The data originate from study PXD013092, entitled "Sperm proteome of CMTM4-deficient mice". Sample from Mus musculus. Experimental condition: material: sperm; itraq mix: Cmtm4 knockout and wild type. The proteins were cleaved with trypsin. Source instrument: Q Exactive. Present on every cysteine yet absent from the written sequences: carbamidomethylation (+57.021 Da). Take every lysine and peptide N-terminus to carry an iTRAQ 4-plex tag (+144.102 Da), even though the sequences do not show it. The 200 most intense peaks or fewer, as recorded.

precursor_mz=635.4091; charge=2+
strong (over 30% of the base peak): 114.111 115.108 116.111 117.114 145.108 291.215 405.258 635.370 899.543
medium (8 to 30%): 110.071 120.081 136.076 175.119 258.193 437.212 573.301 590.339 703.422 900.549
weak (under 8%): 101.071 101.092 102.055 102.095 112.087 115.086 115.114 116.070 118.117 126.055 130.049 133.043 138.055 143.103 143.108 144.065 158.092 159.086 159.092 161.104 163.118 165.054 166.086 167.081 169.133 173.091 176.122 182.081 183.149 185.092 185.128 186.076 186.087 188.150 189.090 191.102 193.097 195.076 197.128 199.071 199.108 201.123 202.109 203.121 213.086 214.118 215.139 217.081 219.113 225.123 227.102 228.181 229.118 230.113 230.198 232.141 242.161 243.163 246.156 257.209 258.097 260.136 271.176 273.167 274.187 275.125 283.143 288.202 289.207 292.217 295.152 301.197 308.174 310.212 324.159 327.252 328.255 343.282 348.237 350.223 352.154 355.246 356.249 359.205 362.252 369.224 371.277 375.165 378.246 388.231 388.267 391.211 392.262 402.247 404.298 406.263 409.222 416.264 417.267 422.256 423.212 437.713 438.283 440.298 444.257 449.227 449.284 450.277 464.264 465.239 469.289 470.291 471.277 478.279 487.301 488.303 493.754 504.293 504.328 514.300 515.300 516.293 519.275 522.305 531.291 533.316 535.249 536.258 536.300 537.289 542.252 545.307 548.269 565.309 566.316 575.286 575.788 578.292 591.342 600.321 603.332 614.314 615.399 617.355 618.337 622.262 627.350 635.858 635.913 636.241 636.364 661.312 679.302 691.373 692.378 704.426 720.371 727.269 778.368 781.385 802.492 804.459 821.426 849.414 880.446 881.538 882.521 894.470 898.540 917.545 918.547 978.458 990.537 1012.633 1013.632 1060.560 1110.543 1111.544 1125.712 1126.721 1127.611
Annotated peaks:
291.215  y1
348.237  y2
405.258  y3
533.316  y4
590.339  y5
703.422  y6
802.492  y7
899.543  y8
450.277  y8++
1012.633  y9
258.193  b1
371.277  b2
274.187  y1-NH3
388.231  y3-NH3
516.293  y4-NH3
882.521  y8-NH3
230.198  a1
343.282  a2
158.092  int GQ-CO
169.133  int PV-CO
186.087  int GQ
197.128  int PV
310.212  int IPV
101.071  immonium Q
145.108  whole tag
114.111  tag reporter
115.108  tag reporter
115.114  tag reporter
116.111  tag reporter
117.114  tag reporter
118.117  tag reporter iso1
292.217  y1 iso1
406.263  y3 iso1
591.342  y5 iso1
704.426  y6 iso1
900.549  y8 iso1
1013.632  y9 iso1
Proposed peptide: IIPVIGQGGK
Certainty: confident
Alternative assignments: nothing close
Modifications: only the fixed ones; Theoretical neutral mass: 1268.8060 Da; Cleavages seen: 9 of 9; Source protein: High affinity cAMP-specific and IBMX-insensitive 3',5'-cyclic phosphodiesterase 8A (Pde8a, O88502); Organism: Mus musculus; Measured neutral mass: 1268.804 Da; Order not shown by the fragments: none